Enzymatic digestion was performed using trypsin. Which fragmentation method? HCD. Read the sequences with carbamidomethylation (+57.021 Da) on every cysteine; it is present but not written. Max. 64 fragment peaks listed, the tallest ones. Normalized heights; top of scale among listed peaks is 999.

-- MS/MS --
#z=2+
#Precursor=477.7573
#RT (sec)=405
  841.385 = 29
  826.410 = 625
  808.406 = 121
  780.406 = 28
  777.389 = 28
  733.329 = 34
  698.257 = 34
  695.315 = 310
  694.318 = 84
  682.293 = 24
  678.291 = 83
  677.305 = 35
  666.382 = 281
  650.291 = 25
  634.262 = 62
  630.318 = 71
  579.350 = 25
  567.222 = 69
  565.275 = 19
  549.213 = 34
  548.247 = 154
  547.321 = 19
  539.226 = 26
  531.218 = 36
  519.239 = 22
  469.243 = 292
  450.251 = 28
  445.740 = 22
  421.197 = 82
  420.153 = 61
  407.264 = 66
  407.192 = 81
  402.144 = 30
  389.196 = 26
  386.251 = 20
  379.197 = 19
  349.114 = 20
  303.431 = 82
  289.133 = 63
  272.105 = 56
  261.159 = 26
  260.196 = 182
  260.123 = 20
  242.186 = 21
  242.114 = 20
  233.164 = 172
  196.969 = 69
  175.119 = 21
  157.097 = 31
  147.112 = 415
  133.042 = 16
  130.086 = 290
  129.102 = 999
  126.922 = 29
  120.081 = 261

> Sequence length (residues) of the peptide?
8 residues.

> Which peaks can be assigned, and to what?
imm F	120.081
y1-H2O	129.102
y1-NH3	130.086
imm C(cam)	133.042
y1	147.112
FI-CO internal	233.164
STA-H2O internal	242.114
y2-H2O	242.186
STA internal	260.123
y2	260.196
FI internal	261.159
b2-NH3	272.105
b2	289.133
CST internal	349.114
STAF internal	407.192
y3	407.264
CSTA internal	420.153
precursor-NH3²⁺	469.243
b5-NH3	531.218
b5	548.247
y5	579.350
y6	666.382
b6-H2O	677.305
b6-NH3	678.291
b6	695.315
a7	780.406
b7	808.406
y7	826.410

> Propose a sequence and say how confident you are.
KCSTAFIK
Estimated probability: 99%

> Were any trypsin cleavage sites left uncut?
1, C-terminal to K1.

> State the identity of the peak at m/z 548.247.
The peak at m/z 548.247 is b5: the first 5 residues (KCSTA), charge 1+.